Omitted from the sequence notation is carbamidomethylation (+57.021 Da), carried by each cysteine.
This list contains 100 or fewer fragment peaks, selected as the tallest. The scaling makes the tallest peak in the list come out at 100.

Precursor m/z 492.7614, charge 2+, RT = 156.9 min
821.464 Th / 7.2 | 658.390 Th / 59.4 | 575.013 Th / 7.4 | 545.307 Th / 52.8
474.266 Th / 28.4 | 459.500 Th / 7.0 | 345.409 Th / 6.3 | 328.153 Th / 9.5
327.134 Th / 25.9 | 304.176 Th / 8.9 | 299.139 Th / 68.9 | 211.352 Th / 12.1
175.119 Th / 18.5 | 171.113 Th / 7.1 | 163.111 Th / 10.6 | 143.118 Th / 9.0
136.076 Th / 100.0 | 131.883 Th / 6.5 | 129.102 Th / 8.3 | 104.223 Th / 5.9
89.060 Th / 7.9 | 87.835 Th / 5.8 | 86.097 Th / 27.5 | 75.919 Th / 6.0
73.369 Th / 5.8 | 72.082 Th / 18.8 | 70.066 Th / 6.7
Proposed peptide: YYIAAVER
How sure: 99%
Chemical formula: C46H69N11O13 | Precursor error: +0.6 ppm | Matched intensity: 79% | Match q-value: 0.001 | Source protein: Hephaestin (HEPH, A0A2B4SD74) | Residues: 32-39 | Species: Stylophora pistillata | Observed mass: 983.508 Da | Order taken from the database: A5-E7
Identified fragments: immonium V 72.082, immonium L/I 86.097, immonium Y 136.076, internal-AV-CO 143.118, internal-AV 171.113, y1 175.119, a2 299.139, b2 327.134, y4 474.266, y5 545.307, y6 658.390, y7 821.464

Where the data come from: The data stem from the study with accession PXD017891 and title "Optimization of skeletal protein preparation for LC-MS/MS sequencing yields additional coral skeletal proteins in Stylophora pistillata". The sample under study is from Stylophora pistillata. The sample: material: skeleton organic matrix; extract: water-insoluble organic matrix (ISOM). Cleaved with trypsin. Tandem mass spectra were obtained on Orbitrap Fusion Lumos.